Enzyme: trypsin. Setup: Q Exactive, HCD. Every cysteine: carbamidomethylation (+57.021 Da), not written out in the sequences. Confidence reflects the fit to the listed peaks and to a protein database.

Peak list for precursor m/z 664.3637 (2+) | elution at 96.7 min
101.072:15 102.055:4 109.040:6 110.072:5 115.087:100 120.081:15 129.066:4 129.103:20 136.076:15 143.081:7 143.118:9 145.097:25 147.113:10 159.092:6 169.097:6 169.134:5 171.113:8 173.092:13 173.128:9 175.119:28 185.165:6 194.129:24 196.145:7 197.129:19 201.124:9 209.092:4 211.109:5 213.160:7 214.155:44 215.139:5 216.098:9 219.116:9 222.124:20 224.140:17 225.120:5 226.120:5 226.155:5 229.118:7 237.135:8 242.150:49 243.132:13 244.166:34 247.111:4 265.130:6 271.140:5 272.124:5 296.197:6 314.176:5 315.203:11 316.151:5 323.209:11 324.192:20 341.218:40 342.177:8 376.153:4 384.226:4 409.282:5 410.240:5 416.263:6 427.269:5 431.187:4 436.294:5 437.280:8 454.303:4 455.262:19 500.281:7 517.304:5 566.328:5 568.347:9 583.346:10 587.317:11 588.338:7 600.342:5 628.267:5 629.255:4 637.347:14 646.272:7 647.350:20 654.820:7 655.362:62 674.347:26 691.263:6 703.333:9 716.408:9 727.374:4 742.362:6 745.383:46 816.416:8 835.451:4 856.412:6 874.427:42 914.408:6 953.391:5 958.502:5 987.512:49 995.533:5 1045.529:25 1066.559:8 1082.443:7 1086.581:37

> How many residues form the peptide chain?
14 residues in total.

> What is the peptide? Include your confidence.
{"QLVLEASSGGAAPK": "99%"}

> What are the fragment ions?
101.072 -> a1 | 102.055 -> Imm-E | 115.087 -> int(AA-CO) | 129.066 -> int(GA) | 129.103 -> y1-H2O | 143.081 -> int(AA) | 147.113 -> y1 | 169.097 -> int(AP) | 185.165 -> int(LV-CO) | 213.160 -> int(LV) | 214.155 -> a2 | 215.139 -> int(LE-CO) | 224.140 -> b2-H2O | 225.120 -> b2-NH3 | 226.155 -> y2-H2O | 242.150 -> b2 | 243.132 -> int(LE) | 244.166 -> y2 | 315.203 -> y3 | 323.209 -> b3-H2O | 324.192 -> b3-NH3 | 341.218 -> b3 | 436.294 -> b4-H2O | 437.280 -> b4-NH3 | 454.303 -> b4 | 500.281 -> y6 | 583.346 -> b5 | 587.317 -> y7 | 600.342 -> y13^2 | 655.362 -> prec-H2O^2 | 674.347 -> y8 | 727.374 -> y9-H2O | 745.383 -> y9 | 856.412 -> y10-H2O | 874.427 -> y10 | 987.512 -> y11 | 1066.559 -> b12-H2O | 1086.581 -> y12

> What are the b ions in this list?
b2, b3, b4 and b5.

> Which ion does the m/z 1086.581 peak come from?
The ion y12 accounts for m/z 1086.581: the last 12 residues (VLEASSGGAAPK), charge 1+.

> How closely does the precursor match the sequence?
Referenced to the computed m/z of 664.3644, the error is -1.1 ppm.